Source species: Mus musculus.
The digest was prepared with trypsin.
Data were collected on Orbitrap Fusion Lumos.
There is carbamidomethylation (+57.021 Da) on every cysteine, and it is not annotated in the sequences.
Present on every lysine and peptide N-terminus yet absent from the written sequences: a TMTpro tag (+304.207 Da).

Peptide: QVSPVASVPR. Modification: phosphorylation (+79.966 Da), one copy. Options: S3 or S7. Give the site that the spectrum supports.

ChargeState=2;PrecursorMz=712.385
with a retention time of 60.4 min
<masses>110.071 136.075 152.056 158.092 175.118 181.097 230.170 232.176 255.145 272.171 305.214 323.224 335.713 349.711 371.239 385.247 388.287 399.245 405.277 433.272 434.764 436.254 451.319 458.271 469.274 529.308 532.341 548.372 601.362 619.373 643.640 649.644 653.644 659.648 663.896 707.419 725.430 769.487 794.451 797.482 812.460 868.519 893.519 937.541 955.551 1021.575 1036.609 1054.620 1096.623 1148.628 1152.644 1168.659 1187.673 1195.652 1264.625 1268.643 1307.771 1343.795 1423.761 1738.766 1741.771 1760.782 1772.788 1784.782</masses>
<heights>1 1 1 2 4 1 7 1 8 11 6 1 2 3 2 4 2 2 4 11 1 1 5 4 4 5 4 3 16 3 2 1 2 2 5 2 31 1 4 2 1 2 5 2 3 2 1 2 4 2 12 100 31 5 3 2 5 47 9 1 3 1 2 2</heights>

Placement on S3 fits y4 at 458.271, y5 at 529.308 and y7 at 725.430; placement on S7 does not. The location is S3: QVS(ph)PVASVPR.

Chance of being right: 99%
Peaks accounted for: 158.092 = y1-NH3 | 175.118 = y1 | 255.145 = y2-NH3 | 272.171 = y2 | 305.214 = intact tag | 371.239 = y3 | 405.277 = a1 | 433.272 = b1 | 458.271 = y4 | 529.308 = y5 | 532.341 = b2 | 601.362 = b3-H3PO4 | 707.419 = y7-H2O | 725.430 = y7 | 794.451 = y8-H3PO4 | 797.482 = b5-H3PO4 | 868.519 = b6-H3PO4 | 893.519 = y9-H3PO4 | 955.551 = b7-H3PO4 | 1054.620 = b8-H3PO4 | 1423.761 = precursor